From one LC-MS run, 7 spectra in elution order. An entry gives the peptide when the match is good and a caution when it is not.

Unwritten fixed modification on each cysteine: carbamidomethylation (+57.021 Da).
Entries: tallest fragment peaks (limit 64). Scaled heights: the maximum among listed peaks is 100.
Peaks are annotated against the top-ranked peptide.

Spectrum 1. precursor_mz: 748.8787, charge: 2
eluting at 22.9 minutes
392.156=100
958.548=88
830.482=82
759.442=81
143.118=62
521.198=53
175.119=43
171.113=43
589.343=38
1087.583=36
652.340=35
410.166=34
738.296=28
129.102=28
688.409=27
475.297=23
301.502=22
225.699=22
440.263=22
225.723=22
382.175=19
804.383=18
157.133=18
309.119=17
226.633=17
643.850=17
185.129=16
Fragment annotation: -
Best candidate: unknown
Observed mass: 1495.743 Da

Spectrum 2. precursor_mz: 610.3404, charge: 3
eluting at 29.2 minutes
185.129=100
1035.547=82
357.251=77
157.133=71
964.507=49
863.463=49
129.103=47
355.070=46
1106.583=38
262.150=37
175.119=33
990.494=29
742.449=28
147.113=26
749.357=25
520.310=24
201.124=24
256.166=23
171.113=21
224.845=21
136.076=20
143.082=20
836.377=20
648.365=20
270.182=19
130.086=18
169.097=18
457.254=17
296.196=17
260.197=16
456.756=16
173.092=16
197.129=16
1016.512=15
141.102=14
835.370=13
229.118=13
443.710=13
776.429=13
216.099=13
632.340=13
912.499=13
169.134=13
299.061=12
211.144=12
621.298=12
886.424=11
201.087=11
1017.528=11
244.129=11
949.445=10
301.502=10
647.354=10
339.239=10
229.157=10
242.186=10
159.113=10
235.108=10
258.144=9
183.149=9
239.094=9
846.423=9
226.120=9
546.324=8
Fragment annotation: -
Best candidate: unknown
Observed mass: 1827.999 Da

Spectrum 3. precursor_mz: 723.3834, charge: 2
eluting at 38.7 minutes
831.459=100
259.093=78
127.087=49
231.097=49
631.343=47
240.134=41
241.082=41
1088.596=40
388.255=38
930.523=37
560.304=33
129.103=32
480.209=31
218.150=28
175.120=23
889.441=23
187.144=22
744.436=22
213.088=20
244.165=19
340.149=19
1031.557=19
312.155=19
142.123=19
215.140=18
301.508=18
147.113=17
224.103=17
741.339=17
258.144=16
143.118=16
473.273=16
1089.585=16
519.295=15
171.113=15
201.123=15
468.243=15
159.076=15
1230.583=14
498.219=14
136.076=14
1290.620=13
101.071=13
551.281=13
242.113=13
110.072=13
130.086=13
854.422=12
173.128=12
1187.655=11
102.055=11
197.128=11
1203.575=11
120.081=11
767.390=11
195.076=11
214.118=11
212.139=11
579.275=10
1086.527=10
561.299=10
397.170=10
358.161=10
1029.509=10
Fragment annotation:
* 147.113 = y1
* 218.150 = y2
* 388.255 = y4
* 560.304 = y6
* 631.343 = y7
* 831.459 = y9
* 930.523 = y10
* 1088.596 = y12
* 1187.655 = y13
* 259.093 = b2
* 358.161 = b3
* 129.103 = y1-H2O
* 130.086 = y1-NH3
* 201.123 = y2-NH3
* 241.082 = b2-H2O
* 340.149 = b3-H2O
* 397.170 = b4-H2O
* 498.219 = b5-H2O
* 102.055 = a1
* 231.097 = a2
* 143.118 = int(GI-CO)
* 159.076 = int(GT)
* 171.113 = int(GI)
* 240.134 = int(VGT-H2O)
* 258.144 = int(VGT)
Best candidate: EEVGTVSLAGDGIAK (medium); alternatively EEVGTVTVAGDGIAK (very low)
Observed mass: 1444.752 Da

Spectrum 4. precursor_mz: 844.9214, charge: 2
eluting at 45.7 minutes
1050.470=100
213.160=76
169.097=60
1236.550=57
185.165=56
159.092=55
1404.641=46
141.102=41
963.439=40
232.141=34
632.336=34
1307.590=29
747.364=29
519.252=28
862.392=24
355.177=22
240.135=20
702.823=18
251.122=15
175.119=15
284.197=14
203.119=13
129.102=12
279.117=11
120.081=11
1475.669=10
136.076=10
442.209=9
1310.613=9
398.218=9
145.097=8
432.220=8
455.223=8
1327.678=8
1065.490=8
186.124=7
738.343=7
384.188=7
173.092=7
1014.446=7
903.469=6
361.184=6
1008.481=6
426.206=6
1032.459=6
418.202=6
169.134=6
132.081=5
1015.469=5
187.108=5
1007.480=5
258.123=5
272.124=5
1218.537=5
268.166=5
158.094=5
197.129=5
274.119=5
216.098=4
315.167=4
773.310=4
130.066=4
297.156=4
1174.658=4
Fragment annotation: -
Best candidate: unassigned
Observed mass: 1687.828 Da

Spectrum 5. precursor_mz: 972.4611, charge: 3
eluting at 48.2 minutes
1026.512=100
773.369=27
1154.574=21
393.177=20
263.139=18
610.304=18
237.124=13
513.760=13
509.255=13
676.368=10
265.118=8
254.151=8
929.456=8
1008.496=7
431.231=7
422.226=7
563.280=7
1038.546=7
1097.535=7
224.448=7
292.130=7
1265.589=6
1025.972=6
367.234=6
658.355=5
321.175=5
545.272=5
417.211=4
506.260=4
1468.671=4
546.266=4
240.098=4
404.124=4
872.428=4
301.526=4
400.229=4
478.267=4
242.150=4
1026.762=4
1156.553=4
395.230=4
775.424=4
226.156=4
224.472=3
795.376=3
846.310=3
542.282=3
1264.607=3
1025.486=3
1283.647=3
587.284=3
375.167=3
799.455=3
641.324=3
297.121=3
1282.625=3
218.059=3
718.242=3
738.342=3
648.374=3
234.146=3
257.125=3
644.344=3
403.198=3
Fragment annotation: -
Best candidate: unidentified
Observed mass: 2914.361 Da

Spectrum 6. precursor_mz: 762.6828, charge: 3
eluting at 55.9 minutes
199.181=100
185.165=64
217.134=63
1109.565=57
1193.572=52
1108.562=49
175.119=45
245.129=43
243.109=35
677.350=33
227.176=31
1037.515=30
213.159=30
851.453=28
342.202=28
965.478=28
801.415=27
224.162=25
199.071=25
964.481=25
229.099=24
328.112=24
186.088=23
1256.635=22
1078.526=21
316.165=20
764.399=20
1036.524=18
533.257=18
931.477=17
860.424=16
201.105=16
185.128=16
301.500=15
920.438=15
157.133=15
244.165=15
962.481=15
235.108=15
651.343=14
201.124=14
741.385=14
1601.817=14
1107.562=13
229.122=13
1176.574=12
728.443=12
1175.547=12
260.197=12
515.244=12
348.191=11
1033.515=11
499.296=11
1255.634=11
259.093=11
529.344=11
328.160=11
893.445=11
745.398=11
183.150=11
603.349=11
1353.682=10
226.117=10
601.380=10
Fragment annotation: -
Best candidate: no confident match
Observed mass: 2285.027 Da

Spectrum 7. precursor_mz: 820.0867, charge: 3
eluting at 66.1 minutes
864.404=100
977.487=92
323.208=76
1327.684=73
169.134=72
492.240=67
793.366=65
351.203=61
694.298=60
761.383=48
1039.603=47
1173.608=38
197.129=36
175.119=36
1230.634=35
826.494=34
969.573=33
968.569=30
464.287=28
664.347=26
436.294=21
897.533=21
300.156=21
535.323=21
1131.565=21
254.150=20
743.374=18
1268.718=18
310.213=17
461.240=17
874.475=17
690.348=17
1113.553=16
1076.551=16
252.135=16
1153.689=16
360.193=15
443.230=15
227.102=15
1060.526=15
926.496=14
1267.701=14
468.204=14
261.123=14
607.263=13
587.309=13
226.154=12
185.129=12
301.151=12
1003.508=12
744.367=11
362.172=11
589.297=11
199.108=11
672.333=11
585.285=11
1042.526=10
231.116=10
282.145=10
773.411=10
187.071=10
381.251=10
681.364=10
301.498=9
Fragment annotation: -
Best candidate: unassigned
Observed mass: 2457.238 Da

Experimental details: The sample originates from Streptomyces peucetius subsp. caesius. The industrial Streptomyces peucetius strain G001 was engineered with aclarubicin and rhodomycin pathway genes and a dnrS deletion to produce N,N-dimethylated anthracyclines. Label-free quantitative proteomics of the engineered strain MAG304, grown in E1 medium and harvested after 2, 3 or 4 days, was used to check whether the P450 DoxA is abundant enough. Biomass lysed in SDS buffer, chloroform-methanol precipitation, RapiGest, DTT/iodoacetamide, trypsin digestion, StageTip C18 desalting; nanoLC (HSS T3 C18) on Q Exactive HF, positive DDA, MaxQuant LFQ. The protein sample was treated with trypsin for digestion. Acquired on Q Exactive HF with HCD.